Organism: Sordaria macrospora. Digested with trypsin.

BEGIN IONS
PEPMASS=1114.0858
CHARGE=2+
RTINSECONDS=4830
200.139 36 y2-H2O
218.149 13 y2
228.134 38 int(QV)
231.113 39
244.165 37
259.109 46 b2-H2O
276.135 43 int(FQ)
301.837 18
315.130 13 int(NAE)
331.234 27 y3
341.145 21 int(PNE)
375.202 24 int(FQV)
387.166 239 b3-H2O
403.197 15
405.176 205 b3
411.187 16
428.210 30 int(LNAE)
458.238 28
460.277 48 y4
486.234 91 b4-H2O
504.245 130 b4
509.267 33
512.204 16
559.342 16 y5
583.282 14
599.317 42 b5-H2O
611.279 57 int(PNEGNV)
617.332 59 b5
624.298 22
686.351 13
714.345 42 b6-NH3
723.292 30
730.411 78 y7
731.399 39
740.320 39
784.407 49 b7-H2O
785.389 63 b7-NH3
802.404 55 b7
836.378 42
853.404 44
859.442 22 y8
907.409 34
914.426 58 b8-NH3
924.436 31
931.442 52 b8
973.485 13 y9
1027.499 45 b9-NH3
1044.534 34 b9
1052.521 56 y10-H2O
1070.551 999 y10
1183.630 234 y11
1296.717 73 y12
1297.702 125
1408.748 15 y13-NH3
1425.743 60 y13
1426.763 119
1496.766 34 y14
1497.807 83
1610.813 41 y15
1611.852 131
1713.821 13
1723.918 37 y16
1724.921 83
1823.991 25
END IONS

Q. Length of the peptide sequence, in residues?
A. The peptide is 20 residues long.

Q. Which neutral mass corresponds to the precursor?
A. 2226.157 Da, which is the difference m/z − 1.00728 multiplied by 2.

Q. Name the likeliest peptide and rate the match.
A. EFQVLNAELLPNEGNVELAK (confidence 99%)

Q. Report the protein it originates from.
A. COP9 signalosome complex subunit 3 (SMACR_08382, A0A8S8ZQQ6), residues 313 to 332.

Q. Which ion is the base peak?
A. Peak m/z 1070.551 -> y10: the last 10 residues (PNEGNVELAK), charge 1+.